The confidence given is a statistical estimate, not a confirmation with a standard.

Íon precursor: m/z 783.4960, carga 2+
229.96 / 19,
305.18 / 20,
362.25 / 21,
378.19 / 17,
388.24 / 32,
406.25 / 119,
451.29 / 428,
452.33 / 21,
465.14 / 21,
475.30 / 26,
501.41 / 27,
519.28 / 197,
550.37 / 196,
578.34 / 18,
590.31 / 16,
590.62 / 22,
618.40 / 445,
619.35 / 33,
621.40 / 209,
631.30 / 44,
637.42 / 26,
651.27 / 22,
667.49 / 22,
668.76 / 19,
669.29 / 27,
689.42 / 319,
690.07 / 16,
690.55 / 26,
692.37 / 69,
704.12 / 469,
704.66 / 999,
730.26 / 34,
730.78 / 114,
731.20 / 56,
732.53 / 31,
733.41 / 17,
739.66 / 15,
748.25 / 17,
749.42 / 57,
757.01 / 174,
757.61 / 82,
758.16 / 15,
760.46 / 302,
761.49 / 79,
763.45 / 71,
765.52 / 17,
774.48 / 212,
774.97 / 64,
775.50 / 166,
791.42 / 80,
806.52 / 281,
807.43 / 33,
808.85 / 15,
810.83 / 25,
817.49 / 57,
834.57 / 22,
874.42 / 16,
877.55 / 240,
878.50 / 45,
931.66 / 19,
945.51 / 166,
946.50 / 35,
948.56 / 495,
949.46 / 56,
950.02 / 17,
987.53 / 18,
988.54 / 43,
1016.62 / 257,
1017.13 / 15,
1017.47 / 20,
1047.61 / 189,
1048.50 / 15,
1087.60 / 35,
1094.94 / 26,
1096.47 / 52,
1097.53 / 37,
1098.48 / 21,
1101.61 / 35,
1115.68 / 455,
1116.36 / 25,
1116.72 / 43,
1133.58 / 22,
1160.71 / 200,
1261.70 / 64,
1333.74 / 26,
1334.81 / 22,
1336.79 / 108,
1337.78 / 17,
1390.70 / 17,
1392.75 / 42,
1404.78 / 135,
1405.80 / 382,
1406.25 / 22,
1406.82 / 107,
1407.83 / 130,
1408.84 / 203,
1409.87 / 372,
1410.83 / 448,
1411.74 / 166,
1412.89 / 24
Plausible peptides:
1. (tmtpro)-TLVAAGQAVK(tmtpro) | 0.99
Modified residues: a TMTpro tag on the N-terminus and a TMTpro tag on K10
Elemental formula: C58[13C]14H126N14[15N]4O19
Theoretical neutral mass: 1564.9798 Da
Bond coverage: 9 of 9
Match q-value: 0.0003
Protein: Formaldehyde dehydrogenase MscR, NAD/mycothiol-dependent / S-nitrosomycothiol reductase MscR (KY5_1139, A0A291Q3T2)
Peak assignments:
451.29 → y1
550.37 → y2
621.40 → y3
749.42 → y4
806.52 → y5
877.55 → y6
948.56 → y7
1047.61 → y8
1160.71 → y9
406.25 → b1
519.28 → b2
618.40 → b3
689.42 → b4
760.46 → b5
817.49 → b6
945.51 → b7
1016.62 → b8
1115.68 → b9
501.41 → b2-H2O
774.48 → prec-H2O^2+
452.33 → y1 M+1
619.35 → b3 M+1
761.49 → b5 M+1
807.43 → y5 M+1
878.50 → y6 M+1
946.50 → b7 M+1
949.46 → y7 M+1
1048.50 → y8 M+1

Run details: The biological material was derived from Streptomyces formicae. Conditions of this sample: material: whole-cell biomass; medium: SFM agar; time: 5 days growth. The protein sample was treated with trypsin for digestion. Mass spectrometer: Orbitrap Eclipse. Fragmentation method: CID. Low-resolution MS/MS; allow 0.5 m/z on fragment masses.